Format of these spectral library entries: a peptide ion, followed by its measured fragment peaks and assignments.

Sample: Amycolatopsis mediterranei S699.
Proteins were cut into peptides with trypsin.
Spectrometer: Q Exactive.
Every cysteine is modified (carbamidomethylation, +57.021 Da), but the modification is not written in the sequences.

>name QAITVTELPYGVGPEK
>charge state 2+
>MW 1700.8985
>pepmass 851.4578
Peak m/z  Relative  assignment
136.076   8         immonium Y
155.081   12        internal GP
172.109   12        a2
173.129   11
182.092   18        b2-H2O
200.103   50        b2
276.101   49
295.179   9         b3-H2O
296.159   12        b3-NH3
313.187   39        b3
347.138   15
373.211   10        y3
379.197   30
396.225   34        b4-H2O
397.214   10        b4-NH3
430.229   56        y4
478.257   10
586.318   29        y6
673.335   10
842.456   27        precursor-H2O^2
846.435   100       y8
959.507   35        y9
960.531   12
1088.554  15        y10
1189.616  79        y11
1190.598  44
1242.590  62
1288.667  12        y12
1289.671  15        y12+i
1389.727  38        y13
1390.710  28
Assignment confidence: near certain, 99%

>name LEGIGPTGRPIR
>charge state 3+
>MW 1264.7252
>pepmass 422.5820
Peak m/z  Relative  assignment
101.071   5
102.055   8         immonium E
110.071   4
115.050   4
120.081   5
127.086   4
129.102   19
130.087   4
136.075   6
143.118   40
147.112   6
158.092   4         y1-NH3
171.113   29
173.128   20
175.119   24        y1
183.112   4
197.128   5
201.123   8
207.777   5
215.139   32        a2
230.077   9
243.133   12        b2
254.149   11
255.147   10
272.166   9
273.118   4
300.155   5         b3
301.114   7
328.200   9
359.237   4
363.219   4
363.719   19
385.254   10        y3
386.734   4
390.230   5         y7-NH3^2
398.742   6         y7^2
413.253   7
418.741   6         y8-NH3^2
427.253   24        y8^2
430.277   24
456.272   4
472.287   38
473.290   51
483.797   7         y9^2
512.305   100       y10^2
543.361   14
567.822   10        y11-H2O^2
569.353   8
571.354   9
572.358   20
576.827   34        y11^2
581.348   4         y5-NH3
602.357   5
614.399   5
672.403   18
673.405   61
682.394   4         y6-NH3
683.392   5
697.414   7
698.406   4
726.434   8
744.443   26
821.492   4
836.480   7         y8-NH3
Assignment confidence: near certain, 99%

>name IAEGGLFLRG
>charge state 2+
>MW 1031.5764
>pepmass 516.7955
Peak m/z  Relative  assignment
72.081    7
75.694    2
84.045    2         immonium E-H2O
84.081    3
86.097    100       immonium L/I
102.055   3         immonium E
120.081   21        immonium F
129.102   5
136.075   3
143.117   6
147.113   2
155.082   2
157.133   35        a2
159.091   2
170.059   2
173.092   3         internal AE-CO
173.128   2
175.118   8
178.052   5
183.148   3
185.128   36        b2
185.164   2
201.086   6         internal AE
208.159   8
211.144   2
231.113   2
232.141   2         y2
249.123   3
288.203   2
311.169   2
314.175   2         b3
329.193   3
345.222   8         y3
492.296   17        y4
545.307   3
572.292   2
605.372   3         y5
662.392   8         y6
698.413   2
719.283   2
719.420   45        y7
755.439   3
830.443   5         y8-H2O
848.460   53        y8
849.477   12
919.499   32        y9
Assignment confidence: near certain, 99%

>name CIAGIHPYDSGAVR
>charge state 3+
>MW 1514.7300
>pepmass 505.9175
Peak m/z  Relative  assignment
110.071   57        immonium H
120.081   6
129.102   13
130.050   4
133.043   16        a1
136.076   9         immonium Y
143.117   5
147.113   6
148.076   5
155.118   12
157.133   12        internal IA-CO
159.092   4
161.038   11
173.128   16
175.071   16
175.119   14        y1
178.053   8
183.113   4
185.055   7
185.128   5         internal IA
193.097   19
200.103   5
201.106   7
201.122   6
203.066   7
204.134   8
229.100   16
232.139   6
233.126   7
235.118   5         internal HP
246.127   94        a2
254.077   8
272.088   17
274.124   8         b2
275.171   7
290.161   4
306.180   9
308.171   7         internal GIH
351.213   19
379.208   23        internal AGIH
422.239   8
432.713   11        y8^2
485.282   4
488.247   4
489.277   22        y5
492.233   10        y9-H2O^2
501.242   16        y9^2
551.279   5
576.284   5
586.297   7         y11^2
604.305   12        y6
608.303   45
621.814   33        y12^2
678.353   5         y13^2
699.375   4
721.385   15
739.351   4
767.368   15        y7
808.424   15
809.414   4
812.466   5
864.420   100       y8
981.456   6
1001.473  6         y9
Assignment confidence: near certain, 99%